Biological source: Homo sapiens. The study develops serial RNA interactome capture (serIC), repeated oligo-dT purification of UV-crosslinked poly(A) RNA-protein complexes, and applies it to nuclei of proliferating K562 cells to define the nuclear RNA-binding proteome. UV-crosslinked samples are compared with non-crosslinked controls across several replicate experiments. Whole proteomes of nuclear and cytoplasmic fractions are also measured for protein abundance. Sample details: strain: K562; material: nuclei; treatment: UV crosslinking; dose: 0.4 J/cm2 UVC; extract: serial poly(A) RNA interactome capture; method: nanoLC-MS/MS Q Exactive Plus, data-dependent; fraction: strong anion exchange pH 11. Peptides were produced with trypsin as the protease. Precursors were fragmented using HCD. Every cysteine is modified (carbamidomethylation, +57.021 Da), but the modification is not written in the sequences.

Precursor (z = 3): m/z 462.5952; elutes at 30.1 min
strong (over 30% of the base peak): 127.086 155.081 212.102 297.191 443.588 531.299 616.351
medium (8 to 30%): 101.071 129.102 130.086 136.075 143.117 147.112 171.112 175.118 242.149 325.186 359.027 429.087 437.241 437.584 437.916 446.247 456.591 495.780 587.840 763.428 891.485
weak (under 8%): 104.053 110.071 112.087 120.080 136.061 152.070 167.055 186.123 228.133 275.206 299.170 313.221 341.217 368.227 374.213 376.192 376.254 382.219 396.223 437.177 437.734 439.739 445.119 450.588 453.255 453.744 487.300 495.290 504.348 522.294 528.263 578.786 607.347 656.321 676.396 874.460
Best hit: GPGLAVQSGDKTKK (confident, 99%)
Modifications: none
Molecular formula: C59H104N18O20
Intensity explained: 80%
Bond coverage: 12 of 13
Source protein: RNA-binding protein 14 (RBM14, Q96PK6)
Organism: Homo sapiens
Observed mass: 1384.764 Da
Order not shown by the fragments: G9-D10
Interpreted peaks:
147.112,y1
275.206,y2
376.254,y3
504.348,y4
676.396,y6
763.428,y7
382.219,y7++
891.485,y8
446.247,y8++
495.780,y9++
531.299,y10++
587.840,y11++
616.351,y12++
443.588,y13+++
155.081,b2
212.102,b3
325.186,b4
396.223,b5
495.290,b6
129.102,y1-H2O
130.086,y1-NH3
874.460,y8-NH3
437.241,y8-H2O++
437.734,y8-NH3++
522.294,y10-H2O++
607.347,y12-H2O++
127.086,a2
297.191,a4
368.227,a5
456.591,precursor-H2O+++
143.117,int. GL-CO
171.112,int. GL
228.133,int. VQ
242.149,int. GLA
299.170,int. AVQ
341.217,int. GLAV
101.071,imm Q